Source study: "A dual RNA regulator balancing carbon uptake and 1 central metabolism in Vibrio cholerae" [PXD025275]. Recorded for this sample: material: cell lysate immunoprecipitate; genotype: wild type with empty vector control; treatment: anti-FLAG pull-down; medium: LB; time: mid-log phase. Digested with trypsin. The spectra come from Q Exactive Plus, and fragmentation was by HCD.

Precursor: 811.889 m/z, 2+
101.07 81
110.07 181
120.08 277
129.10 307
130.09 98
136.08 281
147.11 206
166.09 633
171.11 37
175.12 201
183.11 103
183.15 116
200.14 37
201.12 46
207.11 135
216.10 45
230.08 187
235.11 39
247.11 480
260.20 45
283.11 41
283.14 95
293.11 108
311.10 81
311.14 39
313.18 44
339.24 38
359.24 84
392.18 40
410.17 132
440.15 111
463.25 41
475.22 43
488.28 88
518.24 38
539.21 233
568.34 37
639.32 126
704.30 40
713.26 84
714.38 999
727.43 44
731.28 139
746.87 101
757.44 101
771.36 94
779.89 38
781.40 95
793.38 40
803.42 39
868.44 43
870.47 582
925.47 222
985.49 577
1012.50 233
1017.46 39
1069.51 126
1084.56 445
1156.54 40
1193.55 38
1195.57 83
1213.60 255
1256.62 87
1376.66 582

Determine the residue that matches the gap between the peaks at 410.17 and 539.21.
The residue matching the gap of 129.04 is glutamate (E), residue mass 129.04.

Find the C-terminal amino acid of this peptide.
It is arginine (R).

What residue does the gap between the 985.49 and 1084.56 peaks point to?
The two peaks differ by 99.07; this matches valine (V), residue mass 99.07.

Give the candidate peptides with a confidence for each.
VM[+15.9949]YEVDGVPEELAR
Chance of being right: 99%
Other candidates: none

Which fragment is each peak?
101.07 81 unknown
110.07 181 unknown
120.08 277 unknown
129.10 307 unknown
130.09 98 unknown
136.08 281 immonium Y
147.11 206 unknown
166.09 633 unknown
171.11 37 unknown
175.12 201 y1+
183.11 103 b2-CH4SO+
183.15 116 unknown
200.14 37 unknown
201.12 46 unknown
207.11 135 unknown
216.10 45 unknown
230.08 187 unknown
235.11 39 unknown
247.11 480 b2+
260.20 45 unknown
283.11 41 int(M[+15.9949]Y-CO)
283.14 95 unknown
293.11 108 int(YE)
311.10 81 int(M[+15.9949]Y)
311.14 39 unknown
313.18 44 unknown
339.24 38 unknown
359.24 84 y3+
392.18 40 int(YEV)
410.17 132 b3+
440.15 111 int(M[+15.9949]YE)
463.25 41 unknown
475.22 43 b4-CH4SO+
488.28 88 y4+
518.24 38 unknown
539.21 233 b4+
568.34 37 unknown
639.32 126 unknown
704.30 40 unknown
713.26 84 unknown
714.38 999 y6+
727.43 44 unknown
731.28 139 unknown
746.87 101 unknown
757.44 101 unknown
771.36 94 unknown
779.89 38 unknown
781.40 95 unknown
793.38 40 unknown
803.42 39 unknown
868.44 43 unknown
870.47 582 y8+
925.47 222 unknown
985.49 577 y9+
1012.50 233 unknown
1017.46 39 unknown
1069.51 126 unknown
1084.56 445 y10+
1156.54 40 unknown
1193.55 38 unknown
1195.57 83 unknown
1213.60 255 y11+
1256.62 87 unknown
1376.66 582 y12+

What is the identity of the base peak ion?
m/z 714.38 corresponds to y6+, i.e. the last 6 residues (PEELAR), charge 1+.

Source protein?
Large ribosomal subunit protein uL16 (rplP, Q9KNZ1), residues 101 to 114.

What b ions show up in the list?
b2, b3 and b4.